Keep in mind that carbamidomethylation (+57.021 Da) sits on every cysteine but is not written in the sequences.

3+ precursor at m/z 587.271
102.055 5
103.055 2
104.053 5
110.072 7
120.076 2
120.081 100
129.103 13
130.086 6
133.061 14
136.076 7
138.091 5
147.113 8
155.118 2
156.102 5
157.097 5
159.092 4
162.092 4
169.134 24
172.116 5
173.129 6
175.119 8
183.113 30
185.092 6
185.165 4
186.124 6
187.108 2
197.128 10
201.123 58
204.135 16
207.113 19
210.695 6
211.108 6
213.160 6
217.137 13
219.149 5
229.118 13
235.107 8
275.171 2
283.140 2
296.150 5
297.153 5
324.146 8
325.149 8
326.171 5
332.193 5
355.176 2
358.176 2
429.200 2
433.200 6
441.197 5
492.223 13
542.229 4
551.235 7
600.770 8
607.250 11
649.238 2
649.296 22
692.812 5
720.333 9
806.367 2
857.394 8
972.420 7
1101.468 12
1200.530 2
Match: EVFSPVEDHLDCGAGK
Certainty: 99%
Chemical formula: C75H114N20O27S; Intensity explained: 73%; Bond coverage: 14 of 15; Species: Homo sapiens; Order taken from the database: E1-V2
Peak annotations:
- a1, 102.055
- immonium H, 110.072
- immonium F, 120.081
- y1-H2O, 129.103
- y1-NH3, 130.086
- y3(2+), 138.091
- y1, 147.113
- internal-SP-CO, 157.097
- internal-PV-CO, 169.134
- internal-SP, 185.092
- y2-H2O, 186.124
- y2-NH3, 187.108
- internal-PV, 197.128
- a2, 201.123
- y2, 204.135
- internal-FS-CO, 207.113
- b2-H2O, 211.108
- b2, 229.118
- internal-FS, 235.107
- y3, 275.171
- internal-PVE, 326.171
- y4, 332.193
- b3-H2O, 358.176
- y8(2+), 429.200
- internal-PVED, 441.197
- y5, 492.223
- y10-H2O(2+), 542.229
- y10(2+), 551.235
- y11(2+), 600.770
- y6, 607.250
- y12(2+), 649.296
- y13(2+), 692.812
- y7, 720.333
- y8, 857.394
- y9, 972.420
- y10, 1101.468
- y11, 1200.530

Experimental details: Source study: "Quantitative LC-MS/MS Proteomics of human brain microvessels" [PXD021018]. Sample origin: Homo sapiens. Sample details: material: brain microvessels; extract: tryptic peptides (FASP). The digestion used trypsin. Fragmentation: HCD; instrument: Q Exactive HF.